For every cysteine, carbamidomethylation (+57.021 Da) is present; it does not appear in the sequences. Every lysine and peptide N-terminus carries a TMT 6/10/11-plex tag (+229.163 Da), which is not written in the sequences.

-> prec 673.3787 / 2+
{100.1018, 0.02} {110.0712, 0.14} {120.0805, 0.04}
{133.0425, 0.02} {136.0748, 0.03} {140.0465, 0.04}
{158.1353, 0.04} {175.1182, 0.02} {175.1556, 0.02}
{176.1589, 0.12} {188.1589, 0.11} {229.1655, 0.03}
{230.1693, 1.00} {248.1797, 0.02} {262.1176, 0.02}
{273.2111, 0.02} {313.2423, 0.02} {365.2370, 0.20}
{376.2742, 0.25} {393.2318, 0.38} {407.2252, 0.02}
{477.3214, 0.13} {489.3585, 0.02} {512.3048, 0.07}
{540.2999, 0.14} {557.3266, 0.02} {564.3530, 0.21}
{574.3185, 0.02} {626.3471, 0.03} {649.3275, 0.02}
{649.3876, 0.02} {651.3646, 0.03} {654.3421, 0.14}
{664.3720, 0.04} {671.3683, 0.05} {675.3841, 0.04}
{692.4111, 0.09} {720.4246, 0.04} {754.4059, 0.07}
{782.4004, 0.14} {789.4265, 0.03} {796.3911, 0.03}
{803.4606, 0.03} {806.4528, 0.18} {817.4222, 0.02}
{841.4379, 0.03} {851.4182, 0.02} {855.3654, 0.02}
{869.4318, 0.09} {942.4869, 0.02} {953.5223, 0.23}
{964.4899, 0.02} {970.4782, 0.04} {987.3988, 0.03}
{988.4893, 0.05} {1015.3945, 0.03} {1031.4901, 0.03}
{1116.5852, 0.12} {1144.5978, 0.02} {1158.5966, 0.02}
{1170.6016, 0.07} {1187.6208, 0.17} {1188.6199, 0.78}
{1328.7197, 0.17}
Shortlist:
1. YFNQSTK (confident)
Monoisotopic mass: 1344.7443 Da
Intensity explained: 60%
Backbone bonds with an ion: 6 of 6
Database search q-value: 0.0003
Protein match: CDP-diacylglycerol--inositol 3-phosphatidyltransferase (NEMVEDRAFT_v1g248046, A7SY82)
Species: Nematostella vectensis
Precursor neutral mass: 1344.743 Da
Ion assignments:
- cleaved tag, 230.1693
- b1, 393.2318
- y1, 376.2742
- y6, 953.5223
- y3, 564.3530
- a1, 365.2370
- y5, 806.4528
- b4, 782.4004
- b2, 540.2999
- b3, 654.3421
- y2, 477.3214
- b5, 869.4318
- y4, 692.4111
- a2, 512.3048
- a4, 754.4059
- b6, 970.4782
- prec-H2O^2, 664.3720
- y4-NH3, 675.3841
- Imm-F, 120.0805
- a3, 626.3471
- a5, 841.4379
- Imm-Y, 136.0748
- y5-NH3, 789.4265
- a6, 942.4869
- int. FN, 262.1176
- b5-H2O, 851.4182

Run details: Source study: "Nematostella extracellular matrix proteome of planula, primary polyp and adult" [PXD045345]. The analysed material came from Nematostella vectensis. Sample details: material: decellularized mesoglea (extracellular matrix). The proteins had been digested by trypsin. The data come from Q Exactive.